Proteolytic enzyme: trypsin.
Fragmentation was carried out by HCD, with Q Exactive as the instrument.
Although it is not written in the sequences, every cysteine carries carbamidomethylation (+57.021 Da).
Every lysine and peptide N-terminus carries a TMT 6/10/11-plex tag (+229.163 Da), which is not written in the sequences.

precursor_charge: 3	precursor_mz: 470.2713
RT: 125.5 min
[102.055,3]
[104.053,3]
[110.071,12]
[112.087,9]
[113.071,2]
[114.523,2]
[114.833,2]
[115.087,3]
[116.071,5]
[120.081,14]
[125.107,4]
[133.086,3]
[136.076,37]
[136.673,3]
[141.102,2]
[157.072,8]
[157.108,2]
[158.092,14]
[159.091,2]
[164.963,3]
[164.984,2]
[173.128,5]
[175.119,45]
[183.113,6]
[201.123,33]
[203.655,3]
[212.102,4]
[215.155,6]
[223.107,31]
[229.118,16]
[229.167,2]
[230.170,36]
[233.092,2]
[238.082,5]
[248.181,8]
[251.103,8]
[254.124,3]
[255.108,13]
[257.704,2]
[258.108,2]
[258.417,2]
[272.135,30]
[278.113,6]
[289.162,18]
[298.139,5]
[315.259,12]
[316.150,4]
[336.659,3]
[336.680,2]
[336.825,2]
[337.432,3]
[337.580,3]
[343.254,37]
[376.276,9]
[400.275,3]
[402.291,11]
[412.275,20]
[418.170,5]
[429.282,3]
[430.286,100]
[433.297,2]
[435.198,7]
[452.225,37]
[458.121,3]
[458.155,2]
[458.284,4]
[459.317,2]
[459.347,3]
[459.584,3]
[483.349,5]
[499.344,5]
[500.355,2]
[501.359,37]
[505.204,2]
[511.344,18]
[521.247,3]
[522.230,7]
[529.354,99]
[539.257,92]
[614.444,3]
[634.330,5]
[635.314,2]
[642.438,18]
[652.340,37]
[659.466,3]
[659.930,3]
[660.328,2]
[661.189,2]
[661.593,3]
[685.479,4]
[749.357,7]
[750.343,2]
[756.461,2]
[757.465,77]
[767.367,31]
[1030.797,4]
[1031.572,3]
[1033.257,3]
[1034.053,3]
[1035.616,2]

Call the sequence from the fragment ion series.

Since the precursor at m/z 470.2713 has charge 3+, its neutral mass is 1407.792 Da.

Series: y; read from: C-terminus; start: water plus a proton (19.018):
y1 175.119: +156.101 = R
y2 289.162: +114.043 = N
y3 452.225: +163.063 = Y
y4 539.257: +87.032 = S
y5 652.340: +113.083 = L/I
y6 767.367: +115.027 = D
Whole peptide (MH+) minus the last y ion: 641.43 = residues not identified by this step

b series | from N-terminus | start H+ (1.007):
b1 343.254: +342.247 = L/I with the terminal +229.16
b2 430.286: +87.032 = S
b3 529.354: +99.068 = V
b4 642.438: +113.084 = L/I
b5 757.465: +115.027 = D

The spectrum is assigned to LSVLDLSYNR, calculated mass 1407.792 Da. These steps cannot tell L from I.

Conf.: 0.99
Peak annotations:
b2: 430.286
b3: 529.354
y4: 539.257
b5: 757.465
y1: 175.119
y3: 452.225
a3: 501.359
b1: 343.254
imm. Y: 136.076
y5: 652.340
intact tag: 230.170
internal-LS: 201.123
y6: 767.367
internal-SY-CO: 223.107
y2-NH3: 272.135
b2-H2O: 412.275
b3-H2O: 511.344
y2: 289.162
b4: 642.438
internal-LD: 229.118
y1-NH3: 158.092
a1: 315.259
a2: 402.291
imm. R-NH3: 112.087
internal-SY: 251.103
y3-NH3: 435.198
y6-H2O: 749.357
y4-NH3: 522.230
internal-YN: 278.113
internal-LS-H2O: 183.113
y5-H2O: 634.330
internal-LS-CO: 173.128
internal-DLS-H2O: 298.139
internal-DLS: 316.150
a4: 614.444
y4-H2O: 521.247
internal-SY-H2O: 233.092
y1-H2O: 157.108
y5-NH3: 635.314
y6-NH3: 750.343